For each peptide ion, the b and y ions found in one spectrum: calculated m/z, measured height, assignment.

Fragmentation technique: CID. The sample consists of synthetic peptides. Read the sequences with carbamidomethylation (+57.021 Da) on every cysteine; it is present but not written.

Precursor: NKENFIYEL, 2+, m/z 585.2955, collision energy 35
243.145 31.0 b2
243.619 3.0 b4²⁺
261.145 12.0 y2
372.188 5.0 b3
373.695 3.0 b6²⁺
424.208 52.0 y3
455.227 12.0 b7²⁺
486.231 17.0 b4
519.748 100.0 b8²⁺
528.274 5.0 y8²⁺
537.292 34.0 y4
633.299 26.0 b5
684.360 12.0 y5
746.383 77.0 b6
798.403 5.0 y6
909.446 45.0 b7
927.446 12.0 y7
1038.489 26.0 b8

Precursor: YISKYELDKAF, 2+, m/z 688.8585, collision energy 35
237.123 5.0 y2
277.155 16.0 b2
297.168 1.0 y5²⁺
364.187 6.0 b3
365.218 15.0 y3
480.245 9.0 y4
492.282 5.0 b4
506.753 1.0 b8²⁺
507.269 4.0 y8²⁺
550.785 43.0 y9²⁺
570.800 22.0 b9²⁺
593.329 12.0 y5
606.319 100.0 b10²⁺
655.345 15.0 b5
722.372 10.0 y6
784.388 15.0 b6
885.435 33.0 y7
897.472 19.0 b7
1012.499 44.0 b8
1013.530 28.0 y8
1100.562 44.0 y9
1140.594 26.0 b9
1211.631 3.0 b10

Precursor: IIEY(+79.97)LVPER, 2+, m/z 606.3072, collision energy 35
175.119 1.0 y1
227.175 5.0 b2
356.218 2.0 b3
401.214 100.0 y3
493.223 15.0 y7²⁺
500.283 23.0 y4
549.765 6.0 y8²⁺
599.248 4.0 b4
613.367 5.0 y5
712.332 21.0 b5
811.400 63.0 b6
856.396 7.0 y6
985.439 19.0 y7
1037.495 2.0 b8

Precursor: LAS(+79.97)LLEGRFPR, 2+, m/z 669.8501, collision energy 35
272.172 19.0 y2
316.685 6.0 y5²⁺
352.127 2.0 b3
381.206 7.0 y6²⁺
419.240 17.0 y3
437.748 13.0 y7²⁺
460.734 3.0 b8²⁺
465.211 3.0 b4
494.290 100.0 y8²⁺
534.268 29.0 b9²⁺
575.341 17.0 y4
577.790 28.0 y9²⁺
578.295 73.0 b5
582.794 7.0 b10²⁺
613.308 31.0 y10²⁺
632.363 46.0 y5
707.338 2.0 b6
761.405 10.0 y6
764.359 2.0 b7
874.489 8.0 y7
920.460 8.0 b8
987.573 4.0 y8
1067.529 17.0 b9
1164.581 2.0 b10

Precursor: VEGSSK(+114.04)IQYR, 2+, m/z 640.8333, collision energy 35
229.118 11.0 b2
286.140 5.0 b3
338.182 25.0 y2
373.172 49.0 b4
408.217 1.0 b7²⁺
411.235 5.0 y5²⁺
454.751 14.0 y6²⁺
460.204 6.0 b5
466.241 52.0 y3
472.246 1.0 b8²⁺
498.267 8.0 y7²⁺
526.778 100.0 y8²⁺
553.777 9.0 b9²⁺
579.325 53.0 y4
591.299 33.0 y9²⁺
702.342 15.0 b6
815.426 19.0 b7
821.463 15.0 y5
908.495 30.0 y6
943.484 16.0 b8
995.527 9.0 y7
1052.548 42.0 y8
1106.548 11.0 b9

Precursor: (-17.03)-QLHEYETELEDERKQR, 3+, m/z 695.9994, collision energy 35
294.190 5.0 y4²⁺
303.178 1.0 y2
358.712 21.0 y5²⁺
362.182 23.0 b3
416.225 6.0 y6²⁺
431.272 3.0 y3
480.746 3.0 y7²⁺
491.225 23.0 b4
537.289 19.0 y8²⁺
587.374 2.0 y4
601.810 3.0 y9²⁺
652.334 14.0 y10²⁺
654.288 11.0 b5
716.416 22.0 y5
783.331 7.0 b6
798.387 100.0 y12²⁺
828.363 1.0 b13²⁺
831.443 1.0 y6
862.908 84.0 y13²⁺
884.378 1.0 b7
892.410 1.0 b14²⁺
931.437 4.0 y14²⁺
956.440 3.0 b15²⁺
1013.421 3.0 b8
1126.505 1.0 b9
1255.548 1.0 b10
1370.575 5.0 b11

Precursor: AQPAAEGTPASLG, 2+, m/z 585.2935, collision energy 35
189.123 2.0 y2
200.103 9.0 b2
276.155 4.0 y3
297.156 2.0 b3
368.193 11.0 b4
439.230 76.0 b5
444.245 43.0 y5
545.293 11.0 y6
568.273 63.0 b6
602.314 52.0 y7
625.294 9.0 b7
726.342 37.0 b8
731.357 100.0 y8
802.394 12.0 y9
873.431 2.0 y10
894.432 9.0 b10
970.484 38.0 y11
981.464 11.0 b11

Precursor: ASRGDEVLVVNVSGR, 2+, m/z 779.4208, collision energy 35
315.178 11.0 b3
319.172 3.3 y3
358.172 1.1 b7²⁺
365.714 2.2 y7²⁺
372.199 1.1 b4
414.714 2.2 b8²⁺
418.241 6.6 y4
464.248 4.4 b9²⁺
471.790 2.2 y9²⁺
487.226 74.7 b5
532.284 20.9 y5
616.269 29.7 b6
620.338 3.3 b12²⁺
631.352 33.0 y6
663.854 2.2 b13²⁺
692.365 5.5 b14²⁺
700.386 7.7 y13²⁺
715.337 19.8 b7
730.421 36.3 y7
743.902 5.5 y14²⁺
828.421 26.4 b8
843.505 46.1 y8
927.489 38.5 b9
942.573 53.9 y9
1026.558 24.2 b10
1071.616 100.0 y10
1140.601 22.0 b11
1186.643 5.5 y11
1239.669 9.9 b12
1243.664 37.4 y12
1326.701 3.3 b13
1383.723 9.9 b14

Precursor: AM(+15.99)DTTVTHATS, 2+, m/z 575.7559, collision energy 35
207.098 2.0 y2
219.080 3.0 b2
334.107 4.0 b3
409.206 1.0 y8²⁺
415.194 4.0 y4
435.154 4.0 b4
437.192 3.0 b8²⁺
466.720 1.0 y9²⁺
472.711 8.0 b9²⁺
516.241 11.0 y5
523.235 100.0 b10²⁺
536.202 3.0 b5
540.237 6.0 y10²⁺
615.310 4.0 y6
635.271 6.0 b6
716.357 6.0 y7
736.318 2.0 b7
817.405 7.0 y8
873.377 2.0 b8
932.432 20.0 y9
944.414 8.0 b9
1045.462 2.0 b10

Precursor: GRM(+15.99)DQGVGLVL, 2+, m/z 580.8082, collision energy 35
231.170 9.0 y2
361.165 2.0 b3
401.276 4.0 y4
465.727 12.0 b9²⁺
476.192 4.0 b4
500.344 3.0 y5
515.261 100.0 b10²⁺
552.298 12.0 y10²⁺
557.366 6.0 y6
604.251 5.0 b5
661.272 1.0 b6
685.424 2.0 y7
760.341 12.0 b7
817.362 1.0 b8
930.446 23.0 b9
1029.515 2.0 b10